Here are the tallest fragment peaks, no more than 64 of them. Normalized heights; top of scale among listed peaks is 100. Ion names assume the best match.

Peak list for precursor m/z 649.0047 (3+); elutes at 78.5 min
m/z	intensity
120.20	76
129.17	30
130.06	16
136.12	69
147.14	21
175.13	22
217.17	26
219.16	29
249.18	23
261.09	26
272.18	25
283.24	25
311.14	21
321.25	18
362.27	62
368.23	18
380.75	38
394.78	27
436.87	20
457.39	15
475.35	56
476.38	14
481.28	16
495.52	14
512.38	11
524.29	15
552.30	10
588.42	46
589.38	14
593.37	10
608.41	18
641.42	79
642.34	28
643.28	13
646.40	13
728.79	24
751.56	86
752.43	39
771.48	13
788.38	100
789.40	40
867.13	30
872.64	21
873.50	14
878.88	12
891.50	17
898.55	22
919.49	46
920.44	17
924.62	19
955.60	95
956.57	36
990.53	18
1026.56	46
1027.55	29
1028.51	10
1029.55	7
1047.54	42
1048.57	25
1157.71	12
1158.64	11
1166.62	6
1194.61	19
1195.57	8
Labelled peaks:
y1 +K 147.14
y2 +N 261.09
y3 +T 362.27
y4 +I 475.35
y5 +I 588.42
y6 +Y 751.56
y7 +F 898.55
y8 +G 955.60
y9 +A 1026.56
y10 +M 1157.71
b4 512.38
b5 +E 641.42
b5++ 321.25
b6 +F 788.38
b6++ 394.78
b7 +M 919.49
b8 +A 990.53
b9 +G 1047.54
b9++ 524.29
b10 +F 1194.61
y1-H2O 129.17
y4-H2O 457.39
b6-NH3 771.48
a10 1166.62
immonium F 120.20
immonium Y 136.12
y4 13C 476.38
y5 13C 589.38
b5 13C 642.34
y6 13C 752.43
b6 13C 789.40
b7 13C 920.44
y8 13C 956.57
y9 13C 1027.55
b9 13C 1048.57
b10 13C 1195.57
Proposed peptide: QRLNEFMAGFYIITNK, near certain, 98%
Error: -0.2 ppm
Explained intensity: 71%
Source protein: Structural maintenance of chromosomes protein 4 (SMC4, Q9NTJ3)
Location: 1130-1145
Protein's organism: Homo sapiens
Precursor neutral mass: 1943.992 Da
Order not fixed by the main ion series: Q1-N4

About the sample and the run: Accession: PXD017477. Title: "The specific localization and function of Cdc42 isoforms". In terms of species, the sample is from Homo sapiens. The sample: strain: HEK; material: cell lysate; extract: GFP-Trap immunoprecipitation, on-bead trypsin/LysC digest; time: 2 days after transfection. Peptides were produced with trypsin as the protease. These are HCD spectra acquired on Orbitrap Fusion. Fragment masses are of low resolution, good to about 0.5 m/z.